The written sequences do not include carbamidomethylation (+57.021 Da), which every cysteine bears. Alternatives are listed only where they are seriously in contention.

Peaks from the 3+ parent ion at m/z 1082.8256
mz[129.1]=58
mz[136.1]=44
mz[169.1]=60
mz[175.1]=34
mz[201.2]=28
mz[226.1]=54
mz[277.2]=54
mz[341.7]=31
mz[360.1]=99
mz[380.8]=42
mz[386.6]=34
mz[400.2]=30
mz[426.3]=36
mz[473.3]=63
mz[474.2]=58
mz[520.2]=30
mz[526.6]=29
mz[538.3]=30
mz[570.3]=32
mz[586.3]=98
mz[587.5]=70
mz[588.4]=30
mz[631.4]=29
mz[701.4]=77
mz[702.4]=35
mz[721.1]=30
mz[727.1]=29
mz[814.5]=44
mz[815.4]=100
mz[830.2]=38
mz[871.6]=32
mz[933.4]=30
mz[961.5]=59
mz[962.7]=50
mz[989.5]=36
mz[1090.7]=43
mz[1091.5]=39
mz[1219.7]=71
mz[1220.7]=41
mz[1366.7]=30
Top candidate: AGQSTEEEMYNNETAGPAFEEFLDLLGQR
P(correct): 90%
Modified residues: none
Calculated mass: 3245.4459 Da
Mass error: +2.8 ppm
Share of listed intensity explained: 43%
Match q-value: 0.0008
Residues whose order the peaks leave open: A1-G2, Q3-A18, G27-Q28
Peak labels: b2 at 129.1, imm. Y at 136.1, y1 at 175.1, y3 at 360.1, y4 at 473.3, y5 at 586.3, y6 at 701.4, y6 isotope at 702.4, y7 at 814.5, y8 at 961.5, y9 at 1090.7, y10 at 1219.7, y10 isotope at 1220.7, y11 at 1366.7

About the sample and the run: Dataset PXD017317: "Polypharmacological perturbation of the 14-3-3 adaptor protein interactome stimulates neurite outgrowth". Sample organism: Rattus norvegicus. Experimental condition: material: cortical neuron lysate; time: 7 days in vitro; extract: GST-14-3-3 epsilon pull-down. Proteolytic enzyme: trypsin. Run on Orbitrap Fusion. MS2 resolution: low (0.5 m/z tolerance).